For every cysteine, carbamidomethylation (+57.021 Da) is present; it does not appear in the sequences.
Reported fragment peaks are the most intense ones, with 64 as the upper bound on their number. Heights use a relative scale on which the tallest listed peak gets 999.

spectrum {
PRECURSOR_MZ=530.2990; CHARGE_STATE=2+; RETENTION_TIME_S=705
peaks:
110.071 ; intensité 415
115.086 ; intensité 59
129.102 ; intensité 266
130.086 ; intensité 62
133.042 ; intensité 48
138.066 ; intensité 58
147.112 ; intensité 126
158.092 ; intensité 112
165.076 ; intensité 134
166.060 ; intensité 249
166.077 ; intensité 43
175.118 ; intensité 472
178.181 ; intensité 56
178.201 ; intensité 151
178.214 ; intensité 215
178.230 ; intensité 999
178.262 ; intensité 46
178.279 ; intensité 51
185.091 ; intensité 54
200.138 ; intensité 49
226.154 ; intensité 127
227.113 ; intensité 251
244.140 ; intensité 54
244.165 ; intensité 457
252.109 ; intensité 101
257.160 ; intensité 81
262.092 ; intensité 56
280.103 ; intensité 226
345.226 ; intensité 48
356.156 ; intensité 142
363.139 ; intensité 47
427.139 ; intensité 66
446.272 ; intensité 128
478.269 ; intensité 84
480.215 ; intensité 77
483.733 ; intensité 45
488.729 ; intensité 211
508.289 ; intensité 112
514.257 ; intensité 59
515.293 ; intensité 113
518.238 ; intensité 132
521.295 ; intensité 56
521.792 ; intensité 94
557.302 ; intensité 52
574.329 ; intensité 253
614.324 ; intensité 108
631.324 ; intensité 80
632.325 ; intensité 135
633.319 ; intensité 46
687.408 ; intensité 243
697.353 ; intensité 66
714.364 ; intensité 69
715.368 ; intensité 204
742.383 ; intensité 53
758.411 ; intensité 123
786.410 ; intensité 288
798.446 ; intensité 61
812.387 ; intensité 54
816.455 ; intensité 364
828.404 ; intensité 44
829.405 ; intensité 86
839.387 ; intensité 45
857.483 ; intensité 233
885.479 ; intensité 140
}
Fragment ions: 158.092 -> y1-NH3, 175.118 -> y1, 227.113 -> b2-NH3, 244.140 -> b2, 257.160 -> y2-NH3, 345.226 -> y3, 356.156 -> b3-NH3, 446.272 -> y4, 478.269 -> y8-NH3^2+, 521.295 -> precursor-H2O^2+, 557.302 -> y5-NH3, 574.329 -> y5, 614.324 -> b5, 687.408 -> y6, 697.353 -> b6-H2O, 715.368 -> b6, 758.411 -> a7, 786.410 -> b7, 798.446 -> y7-H2O, 816.455 -> y7, 857.483 -> a8, 885.479 -> b8
Peptide: SREIQTAVR
ID confidence: firm, 99%
Elemental formula: C43H78N16O15 | Monoisotopic mass: 1058.5833 Da | Precursor mass error: +0.2 ppm | Share of listed intensity explained: 39% | Cleavages seen: 7 of 8 | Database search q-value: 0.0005 | Specificity: one end was not made by the enzyme

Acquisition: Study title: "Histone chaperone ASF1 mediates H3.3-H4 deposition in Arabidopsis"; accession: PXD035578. Origin (species): Arabidopsis thaliana. Recorded for this sample: strain: Col-0; method: IP-MS, 140 min gradient, Orbitrap. Enzyme used for proteolysis: trypsin. Fragmentation = HCD.